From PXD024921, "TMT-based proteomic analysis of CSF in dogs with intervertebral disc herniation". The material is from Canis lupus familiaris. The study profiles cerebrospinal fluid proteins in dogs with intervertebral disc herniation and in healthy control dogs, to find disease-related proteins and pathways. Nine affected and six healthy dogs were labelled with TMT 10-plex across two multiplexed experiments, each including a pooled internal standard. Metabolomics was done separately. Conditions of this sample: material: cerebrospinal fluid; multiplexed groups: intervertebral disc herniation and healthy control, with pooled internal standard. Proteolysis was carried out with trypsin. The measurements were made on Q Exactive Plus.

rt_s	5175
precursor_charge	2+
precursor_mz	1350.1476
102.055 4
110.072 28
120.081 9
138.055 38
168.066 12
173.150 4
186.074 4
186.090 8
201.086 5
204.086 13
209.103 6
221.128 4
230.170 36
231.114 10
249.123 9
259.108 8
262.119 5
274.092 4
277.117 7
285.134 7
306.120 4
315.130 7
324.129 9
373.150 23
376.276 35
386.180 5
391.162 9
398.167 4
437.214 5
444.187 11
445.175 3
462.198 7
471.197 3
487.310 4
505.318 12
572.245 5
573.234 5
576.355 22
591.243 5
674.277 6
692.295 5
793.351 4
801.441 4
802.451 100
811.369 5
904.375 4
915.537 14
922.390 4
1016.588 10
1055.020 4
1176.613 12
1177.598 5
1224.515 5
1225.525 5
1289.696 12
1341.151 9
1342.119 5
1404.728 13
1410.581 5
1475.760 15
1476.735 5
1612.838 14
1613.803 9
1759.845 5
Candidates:
#1 EFNAETFTFHADLC(cam)TLPEAEK(tmt) (0.99)
Monoisotopic mass: 2698.2788 Da | Error: +0.7 ppm | Bond coverage: 16 of 20 | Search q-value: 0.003 | From protein: Albumin (ALB, P49822) | Neutral mass: 2698.281 Da
Identified fragments: y1 +K(tmt) 376.276 | y2 +E 505.318 | y3 +A 576.355 | y5 +PE 802.451 | y6 +L 915.537 | y7 +T 1016.588 | y8 +C(cam) 1176.613 | y9 +L 1289.696 | y10 +D 1404.728 | y11 +A 1475.760 | y12 +H 1612.838 | y16²⁺ 1055.020 | b2 +EF 277.117 | b3 +N 391.162 | b4 +A 462.198 | b5 +E 591.243 | b6 +T 692.295 | b10 1224.515 | b12 +AD 1410.581 | y2-H2O 487.310 | b2-H2O 259.108 | b3-H2O 373.150 | b4-H2O 444.187 | b4-NH3 445.175 | b5-H2O 573.234 | b6-H2O 674.277 | b8-H2O 922.390 | a1 102.055 | a2 249.123 | p-H2O²⁺ 1341.151 | internal-AE 201.086 | internal-HA 209.103 | internal-FN 262.119 | internal-FH 285.134 | internal-NAE 315.130 | internal-HAD 324.129 | internal-TFH 386.180 | internal-HADL 437.214 | internal-FHAD 471.197 | imm H 110.072 | imm F 120.081 | intact tag 230.170 | b10 13C 1225.525